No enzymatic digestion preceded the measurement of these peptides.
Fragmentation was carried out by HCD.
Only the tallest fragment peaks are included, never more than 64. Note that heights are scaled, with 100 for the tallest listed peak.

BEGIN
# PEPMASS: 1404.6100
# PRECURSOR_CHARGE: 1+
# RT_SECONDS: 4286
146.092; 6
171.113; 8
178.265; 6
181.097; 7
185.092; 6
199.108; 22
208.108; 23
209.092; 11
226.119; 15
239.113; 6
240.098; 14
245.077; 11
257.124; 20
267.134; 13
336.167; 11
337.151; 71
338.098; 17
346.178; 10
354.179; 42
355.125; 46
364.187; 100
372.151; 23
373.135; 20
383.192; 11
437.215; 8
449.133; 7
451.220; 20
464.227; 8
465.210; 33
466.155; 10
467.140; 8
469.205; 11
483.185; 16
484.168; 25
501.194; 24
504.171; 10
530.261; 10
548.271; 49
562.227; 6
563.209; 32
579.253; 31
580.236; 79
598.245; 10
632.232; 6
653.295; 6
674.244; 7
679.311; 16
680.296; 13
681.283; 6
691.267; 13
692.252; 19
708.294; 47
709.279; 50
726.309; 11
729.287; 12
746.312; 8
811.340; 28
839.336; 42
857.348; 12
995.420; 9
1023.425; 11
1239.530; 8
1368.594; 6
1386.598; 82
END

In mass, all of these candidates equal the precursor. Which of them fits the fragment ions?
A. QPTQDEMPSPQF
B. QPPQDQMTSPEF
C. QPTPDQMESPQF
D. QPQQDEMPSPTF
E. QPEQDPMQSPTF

D fits best. Matched b and y ions: 2 for A, 2 for B, 2 for C, 10 for D and 6 for E.

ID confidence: 0.99
Marked peaks: 364.187 [y3]; 1386.598 [prec-18]; 709.279 [b6-17]; 548.271 [y5]; 708.294 [b6-18]; 355.125 [int. QDE-18]; 839.336 [b7-18]; 354.179 [b3]; 501.194 [int. QQDE]; 372.151 [int. QQD]; 373.135 [int. QDE]; 451.220 [y4]; 679.311 [y6]; 226.119 [b2]; 267.134 [y2]; 729.287 [int. PQQDEM]; 857.348 [b7]; 726.309 [b6]; 1023.425 [b9-18]; 469.205 [int. PQQD]; 383.192 [int. PSPT]; 598.245 [int. PQQDE]; 346.178 [y3-18]; 1239.530 [b11]